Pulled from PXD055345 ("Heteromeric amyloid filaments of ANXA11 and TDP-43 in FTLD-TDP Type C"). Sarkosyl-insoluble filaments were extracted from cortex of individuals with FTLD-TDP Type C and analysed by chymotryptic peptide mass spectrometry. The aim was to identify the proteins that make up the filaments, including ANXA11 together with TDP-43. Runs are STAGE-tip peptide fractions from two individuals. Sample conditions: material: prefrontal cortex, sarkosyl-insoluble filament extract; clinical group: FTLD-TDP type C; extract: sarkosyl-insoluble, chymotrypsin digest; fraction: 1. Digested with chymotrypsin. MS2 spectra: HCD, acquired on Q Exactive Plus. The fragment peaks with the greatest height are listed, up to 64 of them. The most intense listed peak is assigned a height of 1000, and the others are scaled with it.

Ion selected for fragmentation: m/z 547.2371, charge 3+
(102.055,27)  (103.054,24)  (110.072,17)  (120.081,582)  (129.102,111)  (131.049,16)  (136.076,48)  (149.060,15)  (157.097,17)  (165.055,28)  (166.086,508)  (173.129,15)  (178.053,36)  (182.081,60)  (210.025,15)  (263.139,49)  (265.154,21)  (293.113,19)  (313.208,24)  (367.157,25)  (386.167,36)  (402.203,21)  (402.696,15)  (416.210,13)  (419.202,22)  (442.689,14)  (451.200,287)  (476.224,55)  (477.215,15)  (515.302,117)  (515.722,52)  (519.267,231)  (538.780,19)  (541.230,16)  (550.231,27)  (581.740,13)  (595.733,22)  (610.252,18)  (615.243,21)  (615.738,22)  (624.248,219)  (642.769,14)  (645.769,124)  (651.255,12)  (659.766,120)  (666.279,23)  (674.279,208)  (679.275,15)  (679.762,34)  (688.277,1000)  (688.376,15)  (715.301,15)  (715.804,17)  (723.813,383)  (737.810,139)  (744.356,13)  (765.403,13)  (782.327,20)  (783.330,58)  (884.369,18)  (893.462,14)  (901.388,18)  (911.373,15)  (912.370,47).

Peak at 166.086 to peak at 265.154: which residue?
The gap equals 99.068 and corresponds to valine (V), which has a residue mass of 99.068.

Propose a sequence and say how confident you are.
RREC[Carbamidomethyl]PSDEC[Carbamidomethyl]GAGVF (99%)

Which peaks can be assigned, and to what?
688.277 = b12++, 120.081 = imm F, 166.086 = y1+, 451.200 = b7++, 624.248 = b10++, 737.810 = b13++, 659.766 = b11++, 129.102 = int. GV-CO, 515.722 = b8++, 679.762 = b12-NH3++, 102.055 = imm E, 313.208 = b2+, 595.733 = b9++, 615.738 = b10-NH3++, 615.243 = b10-H2O++, 265.154 = y2+, 901.388 = b7+, 884.369 = b7-NH3+, 157.097 = int. GV, 541.230 = precursor-H2O+++, 679.275 = b12-H2O++, 442.689 = b7-NH3++, 651.255 = b11-NH3++

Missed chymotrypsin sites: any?
The peptide contains none.